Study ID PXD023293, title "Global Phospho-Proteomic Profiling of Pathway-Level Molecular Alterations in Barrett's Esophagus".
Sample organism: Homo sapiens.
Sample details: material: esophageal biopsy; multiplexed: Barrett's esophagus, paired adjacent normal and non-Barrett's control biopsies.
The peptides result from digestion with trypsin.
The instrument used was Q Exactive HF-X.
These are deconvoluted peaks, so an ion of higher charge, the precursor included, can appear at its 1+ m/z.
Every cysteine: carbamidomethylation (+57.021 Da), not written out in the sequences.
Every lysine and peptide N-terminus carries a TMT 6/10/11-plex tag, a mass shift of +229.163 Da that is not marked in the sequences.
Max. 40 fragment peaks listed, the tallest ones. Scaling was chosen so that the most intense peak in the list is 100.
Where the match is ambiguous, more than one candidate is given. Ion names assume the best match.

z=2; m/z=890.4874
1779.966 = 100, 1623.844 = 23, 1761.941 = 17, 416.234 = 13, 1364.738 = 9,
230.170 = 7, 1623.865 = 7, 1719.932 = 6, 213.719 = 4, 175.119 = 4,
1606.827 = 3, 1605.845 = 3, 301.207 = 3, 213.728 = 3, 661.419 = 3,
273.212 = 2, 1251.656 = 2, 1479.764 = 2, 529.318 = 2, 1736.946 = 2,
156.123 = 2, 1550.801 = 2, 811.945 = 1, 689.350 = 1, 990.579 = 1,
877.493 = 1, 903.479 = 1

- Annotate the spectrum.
  175.119 [y1], 230.170 [cleaved tag], 273.212 [a1], 301.207 [b1], 416.234 [b2], 529.318 [b3], 661.419 [y3], 689.350 [b4], 877.493 [y5], 903.479 [b6], 990.579 [y6], 1251.656 [y8], 1364.738 [y9], 1479.764 [y10], 1605.845 [b10], 1779.966 [precursor]

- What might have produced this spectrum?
  ADICTLSEKER
Estimated probability: 0.99

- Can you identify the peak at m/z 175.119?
  The peak at m/z 175.119 is assigned to y1, which represents the last residue (R), charge 1+.